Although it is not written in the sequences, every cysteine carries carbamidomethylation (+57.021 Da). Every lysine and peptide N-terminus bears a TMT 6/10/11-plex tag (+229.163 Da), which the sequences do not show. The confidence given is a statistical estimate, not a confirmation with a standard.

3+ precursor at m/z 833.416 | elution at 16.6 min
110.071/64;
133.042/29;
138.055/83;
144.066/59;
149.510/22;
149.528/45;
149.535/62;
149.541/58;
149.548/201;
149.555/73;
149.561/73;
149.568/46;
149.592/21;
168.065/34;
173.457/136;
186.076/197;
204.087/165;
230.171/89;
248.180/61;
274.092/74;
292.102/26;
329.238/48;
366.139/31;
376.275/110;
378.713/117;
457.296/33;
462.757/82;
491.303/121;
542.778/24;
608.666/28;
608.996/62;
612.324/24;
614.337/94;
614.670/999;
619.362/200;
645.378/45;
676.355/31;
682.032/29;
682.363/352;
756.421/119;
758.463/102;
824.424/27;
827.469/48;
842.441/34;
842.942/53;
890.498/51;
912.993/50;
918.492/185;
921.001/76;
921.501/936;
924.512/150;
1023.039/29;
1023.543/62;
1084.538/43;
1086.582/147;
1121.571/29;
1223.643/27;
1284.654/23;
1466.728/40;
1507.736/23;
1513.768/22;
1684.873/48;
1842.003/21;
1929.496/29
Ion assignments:
376.275  y1 +K
491.303  y2 +D
619.362  y3 +Q
756.421  y4 +H
378.713  y4(2+)
924.512  y6 +PA
462.757  y6(2+)
1084.538  y7 +C
542.778  y7(2+)
1284.654  y9 +SL
1513.768  y11 +QT
329.238  b1 +V
457.296  b2 +Q
645.378  b4 +TS
758.463  b5 +L
918.492  b6 +C
1086.582  b8 +PA
1223.643  b9 +H
612.324  b9(2+)
676.355  b10(2+) +Q
1466.728  b11 +D
890.498  a6
138.055  HexNAc fragment
144.066  HexNAc fragment
168.065  HexNAc-2H2O
186.076  HexNAc-H2O
204.087  HexNAc
274.092  NeuAc-H2O
292.102  NeuAc
366.139  HexHexNAc
614.670  Y0(3+)
682.363  Y1(3+)
921.501  Y0(2+)
1023.039  Y1(2+)
1842.003  Y0
110.071  H immonium
133.042  C(cam) immonium
230.171  cleaved tag
1023.543  Y1(2+) M+1
Putative IDs:
* VQTSLCPAHQDK with O-linked sugar of composition HexNAc1Hex1NeuAc1 (+656.228 Da); the site is not settled, 90%
Observed mass: 2497.226 Da

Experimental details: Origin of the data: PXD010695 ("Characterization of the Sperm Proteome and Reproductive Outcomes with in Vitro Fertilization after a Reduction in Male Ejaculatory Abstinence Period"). Organism: Homo sapiens. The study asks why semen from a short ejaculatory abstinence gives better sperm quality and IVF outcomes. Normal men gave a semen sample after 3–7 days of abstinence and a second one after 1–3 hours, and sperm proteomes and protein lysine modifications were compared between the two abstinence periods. Experimental condition: material: sperm from semen; clinical group: normal. Proteolysis was carried out with trypsin. The peptide ions were fragmented by HCD; the mass spectrometer was Orbitrap Fusion.